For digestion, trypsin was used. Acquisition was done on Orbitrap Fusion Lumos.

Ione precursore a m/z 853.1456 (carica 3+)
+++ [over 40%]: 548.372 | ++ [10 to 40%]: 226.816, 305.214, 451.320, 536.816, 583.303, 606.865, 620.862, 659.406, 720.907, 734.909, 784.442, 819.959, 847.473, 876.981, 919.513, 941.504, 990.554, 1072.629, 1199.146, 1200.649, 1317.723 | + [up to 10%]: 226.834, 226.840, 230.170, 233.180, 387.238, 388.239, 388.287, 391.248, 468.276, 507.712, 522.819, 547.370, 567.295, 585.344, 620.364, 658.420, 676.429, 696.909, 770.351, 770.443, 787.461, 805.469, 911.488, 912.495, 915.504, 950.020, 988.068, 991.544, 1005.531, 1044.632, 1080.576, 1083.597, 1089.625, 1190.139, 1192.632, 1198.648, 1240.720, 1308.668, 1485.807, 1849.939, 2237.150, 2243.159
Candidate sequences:
  [TMTpro]-YDGK[TMTpro]PAPMVANEQPK[TMTpro]: secure
Monoisotopic mass: 2556.4192 Da | Bonds covered: 12 of 14 | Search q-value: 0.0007 | Source protein: SCO1/SenC family protein (Bd0285, Q6MR16) | Position in protein: 32-46 | Organism: Bdellovibrio bacteriovorus | Neutral mass: 2556.415 Da | Peptide ends: one end was not made by the enzyme | Order not shown by the fragments: G3-K4, P7-M8
What each peak is: y1 +K[TMTpro] = 451.320; y2 +P = 548.372; y3 +Q = 676.429; y4 +E = 805.469; y5 +N = 919.513; y6 +A = 990.554; y7 +V = 1089.625; y9 +PM = 1317.723; y11 +PA = 1485.807; y13(2+) +GK[TMTpro] = 988.068; b1 +[TMTpro]-Y = 468.276; b2 +D = 583.303; b4 +GK[TMTpro] = 1072.629; b4(2+) = 536.816; b5(2+) +P = 585.344; b6 +A = 1240.720; b6(2+) = 620.862; b8(2+) +PM = 734.909; b9(2+) +V = 784.442; b10(2+) +A = 819.959; b11(2+) +N = 876.981; b12(2+) +E = 941.504; b13(2+) +Q = 1005.531; y3-H2O = 658.420; y3-NH3 = 659.406; y4-H2O = 787.461; a4 = 1044.632; precursor-NH3(3+) = 847.473; internal PAPMVA = 567.295; whole tag = 305.214